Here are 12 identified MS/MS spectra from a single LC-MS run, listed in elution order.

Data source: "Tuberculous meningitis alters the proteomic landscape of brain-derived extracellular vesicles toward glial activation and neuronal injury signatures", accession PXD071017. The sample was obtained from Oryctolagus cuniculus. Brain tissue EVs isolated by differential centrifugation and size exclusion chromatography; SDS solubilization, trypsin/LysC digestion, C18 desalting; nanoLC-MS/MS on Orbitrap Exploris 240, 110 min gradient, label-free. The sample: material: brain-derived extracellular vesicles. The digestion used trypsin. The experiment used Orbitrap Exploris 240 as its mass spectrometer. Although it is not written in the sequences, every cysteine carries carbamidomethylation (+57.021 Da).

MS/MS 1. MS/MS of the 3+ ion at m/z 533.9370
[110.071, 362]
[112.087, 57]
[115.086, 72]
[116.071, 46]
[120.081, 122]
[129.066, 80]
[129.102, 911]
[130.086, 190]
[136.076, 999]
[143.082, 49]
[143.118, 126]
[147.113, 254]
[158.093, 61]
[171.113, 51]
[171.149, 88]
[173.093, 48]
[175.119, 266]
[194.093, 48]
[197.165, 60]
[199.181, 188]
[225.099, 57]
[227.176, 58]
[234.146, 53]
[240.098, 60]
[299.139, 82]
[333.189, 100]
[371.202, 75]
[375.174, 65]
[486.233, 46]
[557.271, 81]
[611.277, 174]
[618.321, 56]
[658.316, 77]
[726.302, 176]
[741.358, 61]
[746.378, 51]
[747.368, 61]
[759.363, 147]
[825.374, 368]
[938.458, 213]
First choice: LLEQGGSGVTTADHSK
Confidence: almost certain, 99%
Monoisotopic mass: 1598.7900 Da
Peak assignments:
H immonium	110.071
y1-H2O	129.102
y1-NH3	130.086
y1	147.113
a2	199.181
b2	227.176
y2	234.146
y3	371.202
y4	486.233
y5	557.271
y6	658.316
y7-H2O	741.358
y7	759.363
Likely also present: KLVDYDSAR, 2+, precursor 533.78. Ions: y1 175.119, y3 333.189, y5 611.277, y6 726.302, y7 825.374, y8 938.458

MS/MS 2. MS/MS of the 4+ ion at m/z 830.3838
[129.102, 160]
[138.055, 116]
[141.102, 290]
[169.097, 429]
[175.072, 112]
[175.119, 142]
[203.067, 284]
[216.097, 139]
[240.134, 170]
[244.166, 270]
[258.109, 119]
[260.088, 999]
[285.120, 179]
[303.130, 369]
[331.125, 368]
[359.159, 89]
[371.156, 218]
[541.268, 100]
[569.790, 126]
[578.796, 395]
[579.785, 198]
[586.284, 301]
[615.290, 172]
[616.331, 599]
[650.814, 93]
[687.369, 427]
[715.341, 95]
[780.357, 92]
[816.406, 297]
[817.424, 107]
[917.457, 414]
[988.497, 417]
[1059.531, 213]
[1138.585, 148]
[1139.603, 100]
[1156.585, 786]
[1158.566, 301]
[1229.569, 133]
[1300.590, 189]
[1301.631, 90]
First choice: SDGAPASDSKPSSTEAAASSQETPAATEAPSSTPK
Confidence: highly likely, 90%
Monoisotopic mass: 3317.5019 Da
Peak assignments:
y1-H2O	129.102
int(AP-CO)	141.102
int(AP)	169.097
a2	175.072
b2	203.067
int(SQ)	216.097
int(APA)	240.134
y2	244.166
int(QE)	258.109
b3	260.088
a4	303.130
b4	331.125
int(QET)	359.159
int(PASD)	371.156
y12-H2O++	569.790
y12++	578.796
int(PASDSK)	586.284
y6	616.331
y7	687.369
y8	816.406
y9	917.457
y10	988.497
y11	1059.531
y12-H2O	1138.585
y12	1156.585

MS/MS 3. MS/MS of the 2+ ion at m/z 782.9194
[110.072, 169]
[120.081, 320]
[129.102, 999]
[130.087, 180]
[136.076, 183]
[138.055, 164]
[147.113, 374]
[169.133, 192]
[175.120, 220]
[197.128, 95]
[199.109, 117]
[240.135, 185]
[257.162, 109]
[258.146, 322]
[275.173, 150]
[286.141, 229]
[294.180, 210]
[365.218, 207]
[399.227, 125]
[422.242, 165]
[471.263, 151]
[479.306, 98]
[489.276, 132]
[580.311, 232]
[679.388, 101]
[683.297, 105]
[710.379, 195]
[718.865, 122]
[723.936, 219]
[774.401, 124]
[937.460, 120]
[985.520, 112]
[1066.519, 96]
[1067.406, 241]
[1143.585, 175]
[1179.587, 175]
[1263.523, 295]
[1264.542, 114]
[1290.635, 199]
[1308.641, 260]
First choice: KKELEEEVSAFQK
Confidence: highly likely, 90%
Monoisotopic mass: 1563.8144 Da
Peak assignments:
F immonium	120.081
y1-H2O	129.102
y1-NH3	130.087
y1	147.113
y2-H2O	257.162
y2-NH3	258.146
y2	275.173
y3	422.242
y5	580.311
y6	679.388
y12++	718.865
precursor-NH3++	774.401
y8	937.460
b8	985.520
y9	1066.519
b10	1143.585
y10	1179.587
b11	1290.635
y11	1308.641

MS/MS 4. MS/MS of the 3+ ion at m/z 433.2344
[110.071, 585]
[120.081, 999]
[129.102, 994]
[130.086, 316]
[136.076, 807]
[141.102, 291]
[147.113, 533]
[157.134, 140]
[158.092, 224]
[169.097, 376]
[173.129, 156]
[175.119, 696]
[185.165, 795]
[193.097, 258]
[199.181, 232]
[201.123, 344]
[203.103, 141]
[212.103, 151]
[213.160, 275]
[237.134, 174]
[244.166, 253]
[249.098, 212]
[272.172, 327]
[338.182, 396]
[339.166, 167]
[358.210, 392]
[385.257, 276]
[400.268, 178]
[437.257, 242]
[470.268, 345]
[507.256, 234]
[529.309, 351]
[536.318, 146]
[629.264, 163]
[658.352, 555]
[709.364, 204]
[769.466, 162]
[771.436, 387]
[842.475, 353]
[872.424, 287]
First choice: TVHVVQFEPNK
Confidence: almost certain, 99%
Monoisotopic mass: 1296.6826 Da
Peak assignments:
H immonium	110.071
F immonium	120.081
y1-H2O	129.102
y1-NH3	130.086
y1	147.113
a2	173.129
b2	201.123
b3	338.182
y3	358.210
b4	437.257
b5	536.318

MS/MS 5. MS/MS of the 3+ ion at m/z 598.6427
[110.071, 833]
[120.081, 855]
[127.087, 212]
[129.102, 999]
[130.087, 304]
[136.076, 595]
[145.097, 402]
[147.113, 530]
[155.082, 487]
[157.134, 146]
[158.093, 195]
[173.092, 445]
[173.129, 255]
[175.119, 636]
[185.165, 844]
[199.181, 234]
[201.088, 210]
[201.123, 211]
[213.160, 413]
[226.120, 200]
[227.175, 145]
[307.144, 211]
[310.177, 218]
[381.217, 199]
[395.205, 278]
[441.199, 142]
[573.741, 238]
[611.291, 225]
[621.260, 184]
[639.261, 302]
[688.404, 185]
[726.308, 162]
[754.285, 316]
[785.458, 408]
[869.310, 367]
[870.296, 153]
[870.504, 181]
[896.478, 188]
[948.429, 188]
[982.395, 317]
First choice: ATASGNEHIQPPPLAYK
Confidence: highly likely, 90%
Monoisotopic mass: 1792.9108 Da
Peak assignments:
H immonium	110.071
y1-H2O	129.102
y1-NH3	130.087
Y immonium	136.076
a2	145.097
y1	147.113
b2-H2O	155.082
b2	173.092
b3-H2O	226.120
y2	310.177
y3	381.217
y6	688.404
y7	785.458

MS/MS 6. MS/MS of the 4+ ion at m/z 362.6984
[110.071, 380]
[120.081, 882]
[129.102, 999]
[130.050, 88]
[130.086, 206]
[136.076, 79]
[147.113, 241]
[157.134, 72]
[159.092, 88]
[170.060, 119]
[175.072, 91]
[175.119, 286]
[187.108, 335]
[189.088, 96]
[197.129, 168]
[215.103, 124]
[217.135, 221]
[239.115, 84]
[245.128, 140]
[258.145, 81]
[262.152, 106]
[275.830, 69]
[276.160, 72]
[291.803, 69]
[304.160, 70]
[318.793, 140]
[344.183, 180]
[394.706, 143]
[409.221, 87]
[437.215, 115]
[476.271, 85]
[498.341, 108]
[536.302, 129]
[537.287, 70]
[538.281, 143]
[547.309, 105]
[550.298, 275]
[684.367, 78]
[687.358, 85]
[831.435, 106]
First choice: MIKPFFHALSEK
Confidence: almost certain, 99%
Monoisotopic mass: 1446.7693 Da
Peak assignments:
H immonium	110.071
F immonium	120.081
y1-H2O	129.102
y1-NH3	130.086
y1	147.113
a2	217.135
y2-H2O	258.145
int(HALS)	409.221
y4	476.271
y9++	538.281
y5	547.309
y6	684.367
y7	831.435

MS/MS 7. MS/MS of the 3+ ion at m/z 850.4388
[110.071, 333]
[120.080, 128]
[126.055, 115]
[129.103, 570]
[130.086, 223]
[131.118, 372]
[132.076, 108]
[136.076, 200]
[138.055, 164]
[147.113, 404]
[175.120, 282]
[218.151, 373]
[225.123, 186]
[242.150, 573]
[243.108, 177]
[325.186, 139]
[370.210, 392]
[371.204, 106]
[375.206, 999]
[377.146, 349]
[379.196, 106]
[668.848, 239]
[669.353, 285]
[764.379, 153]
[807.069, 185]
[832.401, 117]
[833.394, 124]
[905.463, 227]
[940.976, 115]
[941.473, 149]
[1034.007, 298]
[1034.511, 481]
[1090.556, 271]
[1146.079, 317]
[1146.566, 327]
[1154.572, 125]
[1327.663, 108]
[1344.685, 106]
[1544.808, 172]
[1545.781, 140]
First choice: LQQLGEAHQAESEALRQELAEAK
Confidence: highly likely, 90%
Monoisotopic mass: 2548.2881 Da
Peak assignments:
H immonium	110.071
y1-H2O	129.103
y1-NH3	130.086
y1	147.113
y2	218.151
b2-NH3	225.123
b2	242.150
b3	370.210
b6	669.353
y14-NH3++	764.379
y16++	905.463
y17++	940.976
y17++ 13C	941.473
y19++	1034.007
y19++ 13C	1034.511
y20++	1090.556
y21-NH3++	1146.079
y21++	1154.572
y12-NH3	1327.663
y14	1544.808

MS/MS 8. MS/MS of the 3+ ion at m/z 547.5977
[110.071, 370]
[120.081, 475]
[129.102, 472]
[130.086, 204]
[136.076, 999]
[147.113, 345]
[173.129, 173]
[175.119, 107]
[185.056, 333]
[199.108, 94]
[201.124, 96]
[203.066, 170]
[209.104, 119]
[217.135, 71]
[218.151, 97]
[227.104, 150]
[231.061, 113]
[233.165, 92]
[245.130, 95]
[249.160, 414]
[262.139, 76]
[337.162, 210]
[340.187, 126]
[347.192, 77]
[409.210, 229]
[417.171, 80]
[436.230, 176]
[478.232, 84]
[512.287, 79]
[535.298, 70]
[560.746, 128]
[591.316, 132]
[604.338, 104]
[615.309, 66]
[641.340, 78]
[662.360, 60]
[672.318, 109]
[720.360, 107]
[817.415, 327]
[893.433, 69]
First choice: AHQVVEDGYEFFAK with an M+1 precursor
Confidence: highly likely, 90%
Monoisotopic mass: 1638.7678 Da
Peak assignments:
H immonium	110.071
F immonium	120.081
y1-H2O	129.102
y1-NH3	130.086
Y immonium	136.076
y1	147.113
y2-NH3	201.124
b2	209.104
y2	218.151
b3	337.162
b4	436.230
y4	512.287
b5	535.298
Likely also present: YLPELMAEK, 2+, precursor 547.28. Ions: y3 347.192, y4 478.232, y5 591.316, y6 720.360, y7 817.415

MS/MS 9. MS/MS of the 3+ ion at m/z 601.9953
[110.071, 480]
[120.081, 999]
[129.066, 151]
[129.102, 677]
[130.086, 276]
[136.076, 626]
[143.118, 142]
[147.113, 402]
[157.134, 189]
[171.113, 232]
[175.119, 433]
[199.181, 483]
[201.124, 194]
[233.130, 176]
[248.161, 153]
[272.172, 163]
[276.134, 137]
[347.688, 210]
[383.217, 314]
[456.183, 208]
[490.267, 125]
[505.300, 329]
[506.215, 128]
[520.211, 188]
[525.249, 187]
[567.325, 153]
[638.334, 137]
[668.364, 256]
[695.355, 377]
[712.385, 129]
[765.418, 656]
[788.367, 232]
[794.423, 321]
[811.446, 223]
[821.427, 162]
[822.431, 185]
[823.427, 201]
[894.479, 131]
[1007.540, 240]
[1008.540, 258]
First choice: QLYHLGVVEPYSGLTK
Confidence: highly likely, 90%
Monoisotopic mass: 1802.9567 Da
Peak assignments:
H immonium	110.071
y1-H2O	129.102
y1-NH3	130.086
Y immonium	136.076
int(LG-CO)	143.118
y1	147.113
int(LG)	171.113
y4-NH3++	201.124
y2	248.161
b6-H2O++	347.688
y7++	383.217
y5	505.300
b4-NH3	525.249
b5-NH3	638.334
y6	668.364
b6-NH3	695.355
b6	712.385
y7	765.418
b7-NH3	794.423
b7	811.446

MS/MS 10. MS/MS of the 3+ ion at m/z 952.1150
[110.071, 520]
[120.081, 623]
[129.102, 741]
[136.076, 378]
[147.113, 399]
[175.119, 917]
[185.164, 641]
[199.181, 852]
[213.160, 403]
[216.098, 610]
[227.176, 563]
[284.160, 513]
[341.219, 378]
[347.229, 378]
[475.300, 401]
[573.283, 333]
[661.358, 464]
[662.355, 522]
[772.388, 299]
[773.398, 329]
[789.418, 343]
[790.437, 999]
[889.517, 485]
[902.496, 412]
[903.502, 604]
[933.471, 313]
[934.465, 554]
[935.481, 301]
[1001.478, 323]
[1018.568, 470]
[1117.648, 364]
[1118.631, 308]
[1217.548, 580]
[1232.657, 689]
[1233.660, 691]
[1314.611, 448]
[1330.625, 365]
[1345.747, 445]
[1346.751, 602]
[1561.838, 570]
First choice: LILNYSPRDEEDEMMEVSLDATKR
Confidence: highly likely, 90%
Monoisotopic mass: 2853.3525 Da
Peak assignments:
Y immonium	136.076
y1	175.119
a2	199.181
b2	227.176
y4	475.300
y7	790.437
y8	889.517
y9	1018.568
b21-NH3++	1217.548
y22++	1314.611
Likely also present: VLQSQLDTLLQGQESIK, 2+, precursor 950.52. Ions: y1 147.113, b2 213.160, b3 341.219, y3 347.229, y6 661.358, y7 789.418, y8 902.496

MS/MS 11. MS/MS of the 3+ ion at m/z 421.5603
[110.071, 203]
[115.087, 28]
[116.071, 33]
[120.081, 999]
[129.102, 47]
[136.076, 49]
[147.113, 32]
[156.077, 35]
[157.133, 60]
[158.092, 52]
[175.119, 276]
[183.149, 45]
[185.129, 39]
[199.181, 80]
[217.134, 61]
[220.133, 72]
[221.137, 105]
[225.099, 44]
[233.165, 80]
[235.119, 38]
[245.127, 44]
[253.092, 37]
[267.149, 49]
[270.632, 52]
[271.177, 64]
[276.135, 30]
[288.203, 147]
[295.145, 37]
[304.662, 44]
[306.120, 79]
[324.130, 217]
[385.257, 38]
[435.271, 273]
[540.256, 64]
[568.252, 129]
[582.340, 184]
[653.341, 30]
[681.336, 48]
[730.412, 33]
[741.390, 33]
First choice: ADHPFLFFIR
Confidence: almost certain, 99%
Monoisotopic mass: 1261.6608 Da
Peak assignments:
H immonium	110.071
F immonium	120.081
y1-NH3	158.092
y1	175.119
int(PF-CO)	217.134
int(DH-CO)	225.099
int(HP)	235.119
int(PF)	245.127
int(DH)	253.092
int(FF-CO)	267.149
y2-NH3	271.177
y2	288.203
int(FF)	295.145
b3-H2O	306.120
b3	324.130
y3	435.271
a5	540.256
b5	568.252
y4	582.340
a6	653.341
b6	681.336

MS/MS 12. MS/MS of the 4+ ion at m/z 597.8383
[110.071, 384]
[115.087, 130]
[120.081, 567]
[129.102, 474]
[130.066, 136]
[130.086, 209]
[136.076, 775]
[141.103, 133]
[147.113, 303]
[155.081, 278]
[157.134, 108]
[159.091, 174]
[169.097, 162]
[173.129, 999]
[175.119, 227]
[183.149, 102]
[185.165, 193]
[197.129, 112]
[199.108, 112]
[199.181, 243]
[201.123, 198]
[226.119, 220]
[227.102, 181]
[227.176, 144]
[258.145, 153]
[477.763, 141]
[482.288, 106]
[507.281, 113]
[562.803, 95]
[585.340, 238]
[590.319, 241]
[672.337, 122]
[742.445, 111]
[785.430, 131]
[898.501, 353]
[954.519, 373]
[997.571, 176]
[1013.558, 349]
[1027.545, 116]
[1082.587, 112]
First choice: KGSVLLADNVIVPGAPDFLAHVR
Confidence: highly likely, 90%
Monoisotopic mass: 2387.3325 Da
Peak assignments:
H immonium	110.071
F immonium	120.081
b2-NH3	169.097
y1	175.119
int(PGA)	226.119
y8++	477.763
y4	482.288
y11++	590.319
y6	742.445
b9	898.501
y8	954.519
b10	997.571
y10	1082.587